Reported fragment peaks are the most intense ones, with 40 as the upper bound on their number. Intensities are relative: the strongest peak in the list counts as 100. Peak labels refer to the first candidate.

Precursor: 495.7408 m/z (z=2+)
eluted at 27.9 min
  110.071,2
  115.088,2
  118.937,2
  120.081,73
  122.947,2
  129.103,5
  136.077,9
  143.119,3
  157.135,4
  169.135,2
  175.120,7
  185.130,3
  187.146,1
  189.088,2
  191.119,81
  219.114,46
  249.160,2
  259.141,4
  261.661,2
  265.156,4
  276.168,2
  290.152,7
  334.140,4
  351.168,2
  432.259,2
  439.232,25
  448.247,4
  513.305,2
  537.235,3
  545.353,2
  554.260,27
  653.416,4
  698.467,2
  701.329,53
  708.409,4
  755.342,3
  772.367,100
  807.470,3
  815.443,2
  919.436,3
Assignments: Imm-F = 120.081, Imm-Y = 136.077, y1+ = 175.120, a2+ = 191.119, b2+ = 219.114, y2-NH3+ = 259.141, y2+ = 276.168, b3+ = 290.152, int(AFD) = 334.140, y5++ = 351.168, y3+ = 439.232, y4-NH3+ = 537.235, y4+ = 554.260, y5+ = 701.329, y6-NH3+ = 755.342, y6+ = 772.367, y7+ = 919.436
ID: AFAFDYTR
Conf.: 0.99
Chemical formula: C47H63N11O13 | Theoretical neutral mass: 989.4607 Da | Bonds covered: 7 of 7 | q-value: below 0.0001 | Protein match: Glycosyltransferase RgtA/B/C/D-like domain-containing protein (C3Y92_00380, A0A4P6HX16) | Observed mass: 989.467 Da

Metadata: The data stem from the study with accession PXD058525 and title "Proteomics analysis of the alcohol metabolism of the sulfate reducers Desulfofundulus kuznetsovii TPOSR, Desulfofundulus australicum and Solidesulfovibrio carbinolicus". Experimental condition: material: cells; genotype: wild type; treatment: electron donor: methanol; dose: 20 mM; medium: sulfate basal medium with cobalt and vitamin B12; time: mid-exponential phase. The proteins were cleaved with trypsin. Data were collected with HCD fragmentation on Orbitrap Exploris 480.